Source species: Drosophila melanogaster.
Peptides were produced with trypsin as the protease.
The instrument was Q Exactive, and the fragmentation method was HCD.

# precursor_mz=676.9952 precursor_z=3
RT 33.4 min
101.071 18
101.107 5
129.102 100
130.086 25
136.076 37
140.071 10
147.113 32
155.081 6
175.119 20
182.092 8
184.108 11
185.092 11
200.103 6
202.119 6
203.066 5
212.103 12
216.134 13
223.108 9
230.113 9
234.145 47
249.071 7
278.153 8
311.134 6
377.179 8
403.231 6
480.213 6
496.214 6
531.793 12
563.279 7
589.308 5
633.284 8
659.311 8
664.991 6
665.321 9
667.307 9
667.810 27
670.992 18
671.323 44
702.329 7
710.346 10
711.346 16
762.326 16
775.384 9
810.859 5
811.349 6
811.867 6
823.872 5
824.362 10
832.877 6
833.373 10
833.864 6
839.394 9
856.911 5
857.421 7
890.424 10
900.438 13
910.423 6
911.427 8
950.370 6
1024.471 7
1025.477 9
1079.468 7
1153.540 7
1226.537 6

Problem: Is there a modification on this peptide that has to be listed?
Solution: No, none to report.

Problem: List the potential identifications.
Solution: QTSYKEDDLDRETTISK, probability 0.99

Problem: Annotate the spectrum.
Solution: 101.071 = a1, 101.107 = imm K, 129.102 = y1-18, 130.086 = y1-17, 136.076 = imm Y, 147.113 = y1, 202.119 = a2, 212.103 = b2-18, 216.134 = y2-18, 230.113 = b2, 234.145 = y2, 480.213 = b4, 531.793 = y9^2, 589.308 = y10^2, 667.307 = b11-18^2, 670.992 = parent-18^3, 671.323 = parent-17^3, 702.329 = y12-18^2, 711.346 = y12^2, 775.384 = y13^2, 832.877 = b14-18^2, 833.373 = b14-17^2, 856.911 = y14^2, 900.438 = y15^2, 950.370 = b8-17